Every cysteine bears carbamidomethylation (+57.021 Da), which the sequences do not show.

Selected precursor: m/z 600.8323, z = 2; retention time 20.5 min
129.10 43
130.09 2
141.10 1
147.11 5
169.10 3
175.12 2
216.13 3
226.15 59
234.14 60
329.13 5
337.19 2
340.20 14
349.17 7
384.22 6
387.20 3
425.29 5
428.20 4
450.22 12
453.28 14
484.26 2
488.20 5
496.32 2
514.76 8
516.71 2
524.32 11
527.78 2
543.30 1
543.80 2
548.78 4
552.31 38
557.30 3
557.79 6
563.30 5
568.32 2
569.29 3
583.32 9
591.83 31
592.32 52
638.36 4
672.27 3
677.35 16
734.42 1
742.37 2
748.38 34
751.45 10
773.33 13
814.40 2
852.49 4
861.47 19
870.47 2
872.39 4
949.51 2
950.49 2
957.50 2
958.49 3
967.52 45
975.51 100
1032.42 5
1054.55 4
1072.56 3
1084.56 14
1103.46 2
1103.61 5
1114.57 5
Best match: PKNLANITDSK
Certainty: 99%
Elemental formula: C51H89N15O18 | Error: -0.8 ppm | Matched intensity: 83% | Neutral mass: 1199.650 Da | Stretches of unproven order: none
Annotation:
y1 147.11
y2 234.14
y3 349.17
y4 450.22
y5 563.30
y6 677.35
y7 748.38
y8 861.47
y9 975.51
y10 1103.61
y10++ 552.31
b2 226.15
b3 340.20
b4 453.28
b5 524.32
b6 638.36
b7 751.45
b8 852.49
b9 967.52
b9++ 484.26
b10 1054.55
b10++ 527.78
y1-H2O 129.10
y1-NH3 130.09
y2-H2O 216.13
y9-H2O 957.50
y9-NH3 958.49
y10-H2O++ 543.30
y10-NH3++ 543.80
b7-NH3 734.42
b9-H2O 949.51
b9-NH3 950.49
a4 425.29
a5 496.32
precursor-H2O++ 591.83
precursor-NH3++ 592.32

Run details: Experimental condition: run type: standard. MS2 fragmentation method: HCD. These are synthetic peptides, not a digest.